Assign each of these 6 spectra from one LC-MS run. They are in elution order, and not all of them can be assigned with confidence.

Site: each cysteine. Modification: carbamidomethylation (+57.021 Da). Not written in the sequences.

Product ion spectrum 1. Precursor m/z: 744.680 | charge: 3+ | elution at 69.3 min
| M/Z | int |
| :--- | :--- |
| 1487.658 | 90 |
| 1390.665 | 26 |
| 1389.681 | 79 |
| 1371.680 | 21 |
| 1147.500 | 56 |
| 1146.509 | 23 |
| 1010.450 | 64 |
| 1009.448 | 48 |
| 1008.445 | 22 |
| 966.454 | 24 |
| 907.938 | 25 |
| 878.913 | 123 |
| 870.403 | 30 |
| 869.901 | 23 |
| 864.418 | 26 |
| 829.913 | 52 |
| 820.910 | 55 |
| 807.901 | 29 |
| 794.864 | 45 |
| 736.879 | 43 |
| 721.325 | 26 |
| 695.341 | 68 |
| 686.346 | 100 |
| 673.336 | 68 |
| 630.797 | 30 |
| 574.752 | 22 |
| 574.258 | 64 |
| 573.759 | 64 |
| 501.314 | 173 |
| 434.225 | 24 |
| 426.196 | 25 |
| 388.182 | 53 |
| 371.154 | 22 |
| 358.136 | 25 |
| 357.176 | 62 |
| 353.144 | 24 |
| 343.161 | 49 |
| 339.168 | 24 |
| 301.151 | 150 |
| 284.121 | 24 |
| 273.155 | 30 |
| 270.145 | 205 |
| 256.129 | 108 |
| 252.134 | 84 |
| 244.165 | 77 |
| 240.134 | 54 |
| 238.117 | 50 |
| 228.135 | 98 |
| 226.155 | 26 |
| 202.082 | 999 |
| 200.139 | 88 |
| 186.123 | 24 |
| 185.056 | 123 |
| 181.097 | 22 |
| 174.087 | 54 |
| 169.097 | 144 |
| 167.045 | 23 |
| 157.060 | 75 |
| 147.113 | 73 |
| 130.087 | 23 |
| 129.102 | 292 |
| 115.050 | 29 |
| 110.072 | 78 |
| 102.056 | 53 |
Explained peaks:
y1 +K	147.11
y4 +PTR	501.31
y7 +STT[Phospho]	870.40
y15++	794.86
y17++ +PA	878.91
b2 +SN	202.08
b3 +V	301.15
b4 +S	388.18
y1-H2O	129.10
y1-NH3	130.09
y17-H3PO4++	829.91
y17-H2O++	869.90
b2-NH3	185.06
b3-NH3	284.12
b4-NH3	371.15
a2	174.09
a3	273.16
internal-PA	169.10
internal-SPA-H2O	238.12
internal-PAT-H2O	252.13
internal-SPA	256.13
internal-PAT	270.15
internal-SSPA	343.16
internal-SPAT	357.18
Leading candidate: SNVSSPATPTASSSSSTT[Phospho]PTRK via the M+1 peak
Est. probability: 45%
Close rivals: SNVSSPATPTASSSSS[Phospho]TTPTRK via the M+1 peak, probability 25%; SNVSSPATPTASSSSST[Phospho]TPTRK via the M+1 peak, probability 10%

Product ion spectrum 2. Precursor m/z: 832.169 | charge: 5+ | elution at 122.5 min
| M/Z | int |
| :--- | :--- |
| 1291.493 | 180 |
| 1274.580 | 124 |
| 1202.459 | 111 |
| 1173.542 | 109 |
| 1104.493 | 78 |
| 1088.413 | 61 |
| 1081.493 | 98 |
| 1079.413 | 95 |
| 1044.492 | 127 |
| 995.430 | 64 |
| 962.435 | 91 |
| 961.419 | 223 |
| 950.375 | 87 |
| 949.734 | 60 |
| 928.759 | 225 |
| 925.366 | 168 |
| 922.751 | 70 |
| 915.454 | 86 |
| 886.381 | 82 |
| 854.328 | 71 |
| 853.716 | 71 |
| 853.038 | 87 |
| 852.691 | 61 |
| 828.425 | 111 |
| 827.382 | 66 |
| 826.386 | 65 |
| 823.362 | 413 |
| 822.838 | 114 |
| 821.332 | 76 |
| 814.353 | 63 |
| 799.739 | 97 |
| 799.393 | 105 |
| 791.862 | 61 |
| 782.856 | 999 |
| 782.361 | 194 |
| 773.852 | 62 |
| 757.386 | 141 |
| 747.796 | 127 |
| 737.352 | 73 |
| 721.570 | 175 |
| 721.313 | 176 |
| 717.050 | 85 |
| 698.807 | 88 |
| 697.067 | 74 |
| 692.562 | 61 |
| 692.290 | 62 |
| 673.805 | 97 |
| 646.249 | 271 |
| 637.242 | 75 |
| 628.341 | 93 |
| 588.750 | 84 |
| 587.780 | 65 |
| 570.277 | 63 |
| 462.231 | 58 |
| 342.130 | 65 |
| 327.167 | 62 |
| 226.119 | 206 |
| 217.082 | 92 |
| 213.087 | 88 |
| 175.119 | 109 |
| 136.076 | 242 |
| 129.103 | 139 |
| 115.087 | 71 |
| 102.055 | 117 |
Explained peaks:
y1 +R	175.12
y3++ +FE	226.12
y6 +ASQ	737.35
y9 +SQE	1081.49
y11++ +HQ	673.81
y14++ +PSD	823.36
y23+++	852.69
y24+++ +T	886.38
y26+++ +PQ	961.42
b2 +TD	217.08
b6	628.34
b7 +E	757.39
b8 +A	828.43
b9 +S	915.45
b10 +E	1044.49
b11 +E	1173.54
b12 +T	1274.58
y14-H2O++	814.35
internal-TPQ	327.17
immonium E	102.06
Leading candidate: TDRVGVEASEETPQTSSSSARPGT[Phospho]PSDHQSQEASQFER via the M+1 peak
Est. probability: 15%
Close rivals: TDRVGVEASEETPQTS[Phospho]SSSARPGTPSDHQSQEASQFER via the M+1 peak, probability 15%; TDRVGVEASEETPQTSS[Phospho]SSARPGTPSDHQSQEASQFER via the M+1 peak, probability 15%; TDRVGVEASEETPQTSSS[Phospho]SARPGTPSDHQSQEASQFER via the M+1 peak, probability 15%

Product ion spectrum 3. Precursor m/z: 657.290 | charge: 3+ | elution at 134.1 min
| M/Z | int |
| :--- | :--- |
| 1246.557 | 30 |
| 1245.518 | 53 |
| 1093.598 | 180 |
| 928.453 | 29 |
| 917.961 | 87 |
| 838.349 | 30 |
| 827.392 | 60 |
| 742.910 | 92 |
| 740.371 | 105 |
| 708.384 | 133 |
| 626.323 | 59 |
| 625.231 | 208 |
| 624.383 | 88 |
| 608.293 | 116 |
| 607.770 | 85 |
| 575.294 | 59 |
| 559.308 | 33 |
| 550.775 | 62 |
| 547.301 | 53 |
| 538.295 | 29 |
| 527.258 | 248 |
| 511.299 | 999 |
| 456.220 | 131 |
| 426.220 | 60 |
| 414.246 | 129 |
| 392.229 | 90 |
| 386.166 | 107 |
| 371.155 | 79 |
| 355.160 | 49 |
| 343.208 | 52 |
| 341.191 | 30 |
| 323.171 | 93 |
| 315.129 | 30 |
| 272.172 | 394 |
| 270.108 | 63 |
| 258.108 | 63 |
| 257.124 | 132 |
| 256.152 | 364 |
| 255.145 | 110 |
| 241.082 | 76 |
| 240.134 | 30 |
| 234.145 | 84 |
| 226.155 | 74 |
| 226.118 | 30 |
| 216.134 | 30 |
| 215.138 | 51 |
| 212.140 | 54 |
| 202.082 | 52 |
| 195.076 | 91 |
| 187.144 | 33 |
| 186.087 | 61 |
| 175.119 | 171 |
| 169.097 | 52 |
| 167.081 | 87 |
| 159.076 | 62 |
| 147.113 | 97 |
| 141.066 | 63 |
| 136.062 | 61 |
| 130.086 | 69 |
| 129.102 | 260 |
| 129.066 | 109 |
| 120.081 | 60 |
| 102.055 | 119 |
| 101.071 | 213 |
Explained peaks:
y1 +R	175.12
y2 +P	272.17
y5 +ADS[Phospho]	625.23
y7 +NV	838.35
b2 +GT	159.08
b13	1246.56
y2-NH3	255.15
y3-H3PO4	341.19
y4-H3PO4	456.22
y5-H3PO4	527.26
y6-H3PO4	626.32
y7-H3PO4	740.37
y8-H3PO4	827.39
y9-H3PO4	928.45
b2-H2O	141.07
b3-H2O	270.11
internal-NGVN[Deamidated]	386.17
immonium E	102.06
Leading candidate: GTENGVN[Deamidated]GTLTSNVADS[Phospho]PR
Est. probability: 50%
Close rivals: GTEN[Deamidated]GVNGTLTSNVADS[Phospho]PR, probability 40%
Protein's organism: Homo sapiens

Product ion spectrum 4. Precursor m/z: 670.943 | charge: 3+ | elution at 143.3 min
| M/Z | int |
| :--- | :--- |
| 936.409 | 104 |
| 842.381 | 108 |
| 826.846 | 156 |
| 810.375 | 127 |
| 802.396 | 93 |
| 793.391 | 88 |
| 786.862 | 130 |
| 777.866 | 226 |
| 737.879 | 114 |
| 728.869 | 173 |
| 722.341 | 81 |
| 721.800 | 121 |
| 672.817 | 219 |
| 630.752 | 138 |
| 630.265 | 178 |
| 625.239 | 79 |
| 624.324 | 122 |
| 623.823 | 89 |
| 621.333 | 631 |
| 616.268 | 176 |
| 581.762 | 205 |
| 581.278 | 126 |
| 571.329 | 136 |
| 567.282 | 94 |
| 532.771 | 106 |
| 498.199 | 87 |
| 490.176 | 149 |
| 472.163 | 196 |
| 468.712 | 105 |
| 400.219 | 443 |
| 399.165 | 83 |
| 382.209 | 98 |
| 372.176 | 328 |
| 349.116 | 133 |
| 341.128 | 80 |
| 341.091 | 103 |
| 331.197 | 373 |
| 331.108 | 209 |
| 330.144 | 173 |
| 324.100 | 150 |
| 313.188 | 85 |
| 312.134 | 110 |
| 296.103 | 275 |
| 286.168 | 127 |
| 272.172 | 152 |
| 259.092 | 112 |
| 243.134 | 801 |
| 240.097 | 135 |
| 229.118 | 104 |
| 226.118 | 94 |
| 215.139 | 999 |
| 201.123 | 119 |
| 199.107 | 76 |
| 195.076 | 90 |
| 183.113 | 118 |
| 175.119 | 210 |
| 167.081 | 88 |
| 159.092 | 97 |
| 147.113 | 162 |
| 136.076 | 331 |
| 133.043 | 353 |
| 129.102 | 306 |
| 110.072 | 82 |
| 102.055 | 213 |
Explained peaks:
y1 +K	147.11
y3 +PS	331.20
y4 +S[Phospho]	498.20
y7 +PSK	810.38
y11++	630.75
b2 +IE	243.13
b3 +E	372.18
y1-H2O	129.10
y3-H2O	313.19
y4-H3PO4	400.22
y9-H3PO4++	468.71
y11-H3PO4++	581.76
y13-H3PO4++	721.80
a2	215.14
immonium E	102.06
Leading candidate: IEEVLS[Phospho]PEGS[Phospho]PSKS[Phospho]PSK
Est. probability: 90%
Close rivals: none
Theoretical neutral mass: 2009.8037 Da
Explained intensity: 38%
Protein's organism: Homo sapiens
Order not fixed by the main ion series: I1-E2, V4-S6, P7-S10, P11-K13, P15-S16

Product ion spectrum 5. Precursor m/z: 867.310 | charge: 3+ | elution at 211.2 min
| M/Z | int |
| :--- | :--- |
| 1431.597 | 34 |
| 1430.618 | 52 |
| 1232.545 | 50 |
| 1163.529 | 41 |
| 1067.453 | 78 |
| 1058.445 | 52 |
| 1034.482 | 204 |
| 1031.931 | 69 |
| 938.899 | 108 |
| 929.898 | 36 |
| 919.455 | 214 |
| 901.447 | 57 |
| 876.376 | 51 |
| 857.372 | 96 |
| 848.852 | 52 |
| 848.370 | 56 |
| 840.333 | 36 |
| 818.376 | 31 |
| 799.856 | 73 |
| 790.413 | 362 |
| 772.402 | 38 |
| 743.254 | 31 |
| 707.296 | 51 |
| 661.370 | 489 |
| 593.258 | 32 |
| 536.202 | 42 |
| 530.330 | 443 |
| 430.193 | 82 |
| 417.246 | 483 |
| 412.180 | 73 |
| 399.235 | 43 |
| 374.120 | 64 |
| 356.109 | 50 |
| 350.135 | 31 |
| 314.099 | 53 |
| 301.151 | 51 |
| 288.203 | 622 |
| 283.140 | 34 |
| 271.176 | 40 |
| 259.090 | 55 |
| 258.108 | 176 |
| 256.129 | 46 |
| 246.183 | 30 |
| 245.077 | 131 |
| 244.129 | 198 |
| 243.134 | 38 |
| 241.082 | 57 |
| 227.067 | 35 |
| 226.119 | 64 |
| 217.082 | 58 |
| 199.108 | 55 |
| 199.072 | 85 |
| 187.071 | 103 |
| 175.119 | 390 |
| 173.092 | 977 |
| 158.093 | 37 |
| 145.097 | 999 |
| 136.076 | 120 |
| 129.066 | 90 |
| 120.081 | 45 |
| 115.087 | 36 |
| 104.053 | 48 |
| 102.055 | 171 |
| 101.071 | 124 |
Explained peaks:
y1 +R	175.12
y2 +I	288.20
y3 +E	417.25
y4 +L	530.33
y5 +M	661.37
y6 +E	790.41
y7 +E	919.46
y8 +D	1034.48
y9 +E	1163.53
b2 +TA	173.09
b3 +A	244.13
b4 +G	301.15
b5 +E	430.19
b6 +Y	593.26
y1-NH3	158.09
y2-NH3	271.18
y3-H2O	399.24
y6-H2O	772.40
y7-H2O	901.45
y10-H3PO4	1232.55
b3-H2O	226.12
b4-H2O	283.14
b5-H2O	412.18
b9-H3PO4	876.38
a2	145.10
internal-AG-CO	101.07
internal-AG	129.07
internal-GE	187.07
internal-ED-CO	217.08
internal-ED-H2O	227.07
internal-EE-H2O	241.08
internal-LE	243.13
internal-ED	245.08
internal-AGE	258.11
internal-EE	259.09
internal-GEY	350.14
internal-EDE-H2O	356.11
internal-EDE	374.12
immonium E	102.06
immonium M	104.05
immonium Y	136.08
Leading candidate: TAAGEYDS[Phospho]VS[Phospho]ES[Phospho]EDEEMLEIR
Est. probability: 95%
Close rivals: none
Theoretical neutral mass: 2598.8999 Da
Explained intensity: 86%
Protein's organism: Homo sapiens
Order not fixed by the main ion series: T1-A2, D7-S12

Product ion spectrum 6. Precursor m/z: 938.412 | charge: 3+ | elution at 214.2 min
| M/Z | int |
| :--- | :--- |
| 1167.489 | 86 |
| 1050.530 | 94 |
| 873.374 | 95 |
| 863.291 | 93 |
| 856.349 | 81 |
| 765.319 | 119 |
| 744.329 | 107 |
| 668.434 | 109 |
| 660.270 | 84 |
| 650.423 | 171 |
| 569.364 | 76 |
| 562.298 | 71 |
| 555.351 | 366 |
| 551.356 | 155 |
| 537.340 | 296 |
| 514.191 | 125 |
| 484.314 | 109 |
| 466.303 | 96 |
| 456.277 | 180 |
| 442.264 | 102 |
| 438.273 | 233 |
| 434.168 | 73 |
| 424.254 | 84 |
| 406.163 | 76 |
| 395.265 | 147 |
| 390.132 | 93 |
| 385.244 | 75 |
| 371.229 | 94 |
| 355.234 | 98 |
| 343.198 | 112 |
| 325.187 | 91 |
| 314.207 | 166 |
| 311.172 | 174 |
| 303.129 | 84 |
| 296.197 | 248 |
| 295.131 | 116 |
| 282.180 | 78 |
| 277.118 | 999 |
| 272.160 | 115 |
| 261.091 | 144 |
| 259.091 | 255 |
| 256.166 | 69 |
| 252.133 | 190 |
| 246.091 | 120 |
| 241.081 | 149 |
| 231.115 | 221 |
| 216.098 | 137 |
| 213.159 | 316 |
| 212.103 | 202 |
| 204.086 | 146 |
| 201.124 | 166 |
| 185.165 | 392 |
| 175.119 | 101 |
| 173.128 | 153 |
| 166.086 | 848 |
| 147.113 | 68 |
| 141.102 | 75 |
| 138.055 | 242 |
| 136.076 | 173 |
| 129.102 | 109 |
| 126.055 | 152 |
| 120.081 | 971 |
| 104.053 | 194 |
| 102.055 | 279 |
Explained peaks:
y1 +F	166.09
y2 +E	295.13
b2 +IV	213.16
b3 +T	314.21
b5 +VA	484.31
b6 +A	555.35
b7 +I	668.43
y2-H2O	277.12
y3-H2O	406.16
b3-H2O	296.20
b4-H2O	395.27
b5-H2O	466.30
b6-H2O	537.34
b7-H2O	650.42
a2	185.17
internal-VT-CO	173.13
internal-VT	201.12
internal-NP	212.10
internal-SQ	216.10
internal-EE-H2O	241.08
internal-AAI	256.17
internal-EE	259.09
internal-TVA	272.16
internal-PNV	311.17
internal-TVAA	343.20
internal-VAAI	355.23
internal-VTVA	371.23
internal-PAT[Phospho]PNV	660.27
immonium E	102.06
immonium M	104.05
immonium F	120.08
Leading candidate: IVTVAAISQDSNPAT[Phospho]PNVS[Phospho]TNM[Oxidation]EEF via the M+2 peak
Est. probability: 30%
Close rivals: IVTVAAISQDSNPAT[Phospho]PNVST[Phospho]NM[Oxidation]EEF via the M+2 peak, probability 15%; IVTVAAISQDS[Phospho]NPAT[Phospho]PNVSTNM[Oxidation]EEF via the M+2 peak, probability 15%; IVTVAAISQDS[Phospho]NPATPNVS[Phospho]TNM[Oxidation]EEF via the M+2 peak, probability 10%

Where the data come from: Sampled organism(s): Homo sapiens. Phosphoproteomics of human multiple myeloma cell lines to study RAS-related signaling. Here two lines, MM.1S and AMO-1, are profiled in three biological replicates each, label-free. Experimental condition: health: multiple myeloma; strain: AMO-1; extract: phosphopeptide enrichment (Fe3+-IMAC). The sample was digested using trypsin. Acquisition details: instrument Q Exactive Plus, fragmentation HCD.